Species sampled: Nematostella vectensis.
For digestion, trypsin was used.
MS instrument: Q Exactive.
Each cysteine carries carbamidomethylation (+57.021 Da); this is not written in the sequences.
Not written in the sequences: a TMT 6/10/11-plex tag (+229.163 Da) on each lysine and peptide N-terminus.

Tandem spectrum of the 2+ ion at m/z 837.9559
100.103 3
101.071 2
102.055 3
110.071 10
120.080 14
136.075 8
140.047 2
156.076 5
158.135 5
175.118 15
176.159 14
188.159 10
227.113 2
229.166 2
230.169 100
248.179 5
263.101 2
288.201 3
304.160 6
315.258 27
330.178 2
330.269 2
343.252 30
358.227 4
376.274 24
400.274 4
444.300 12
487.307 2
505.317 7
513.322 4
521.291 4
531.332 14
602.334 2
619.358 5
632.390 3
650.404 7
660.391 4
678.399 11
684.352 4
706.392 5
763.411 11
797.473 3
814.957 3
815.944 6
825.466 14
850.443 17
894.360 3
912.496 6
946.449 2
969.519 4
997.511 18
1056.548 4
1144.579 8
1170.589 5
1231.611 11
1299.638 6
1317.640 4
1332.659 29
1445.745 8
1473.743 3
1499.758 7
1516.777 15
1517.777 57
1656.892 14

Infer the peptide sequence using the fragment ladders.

In neutral form, the 2+ precursor at m/z 837.9559 has a mass of 1673.897 Da.

Take water plus a proton (19.018) as the start and read the y series from the C-terminus:
y1 376.274: +357.256 = K(+229.16)
y2 505.317: +129.043 = E
y3 619.358: +114.041 = N
y4 706.392: +87.034 = S
y5 763.411: +57.019 = G
y6 850.443: +87.032 = S
y7 997.511: +147.068 = F
y8 1144.579: +147.068 = F
y9 1231.611: +87.032 = S
y10 1332.659: +101.048 = T
Delta (MH+ - last y): 342.25 = L/I with the terminal +229.16

b ions: N-terminus first, starting mass one proton (1.007):
b1 343.252: +342.245 = L/I with the terminal +229.16
b2 444.300: +101.048 = T
b3 531.332: +87.032 = S
b4 678.399: +147.067 = F
b5 825.466: +147.067 = F
b6 912.496: +87.030 = S
b7 969.519: +57.023 = G
b8 1056.548: +87.029 = S
b9 1170.589: +114.041 = N
b10 1299.638: +129.049 = E
The whole peptide (MH+ - H2O) lies 357.26 above the last b ion, matching K(+229.16)

The peptide assignment is ITSFFSGSNEK, for which the calculated mass is 1673.903 Da. The mass differences alone cannot distinguish L from I.

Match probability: 0.99
Annotation: [(102.055, "imm. E"), (120.080, "imm. F"), (230.169, "cleaved tag"), (315.258, "a1"), (343.252, "b1"), (376.274, "y1"), (444.300, "b2"), (487.307, "y2-H2O"), (505.317, "y2"), (513.322, "b3-H2O"), (531.332, "b3"), (602.334, "y3-NH3"), (619.358, "y3"), (650.404, "a4"), (660.391, "b4-H2O"), (678.399, "b4"), (706.392, "y4"), (763.411, "y5"), (797.473, "a5"), (825.466, "b5"), (850.443, "y6"), (912.496, "b6"), (969.519, "b7"), (997.511, "y7"), (1056.548, "b8"), (1144.579, "y8"), (1170.589, "b9"), (1231.611, "y9"), (1299.638, "b10"), (1332.659, "y10")]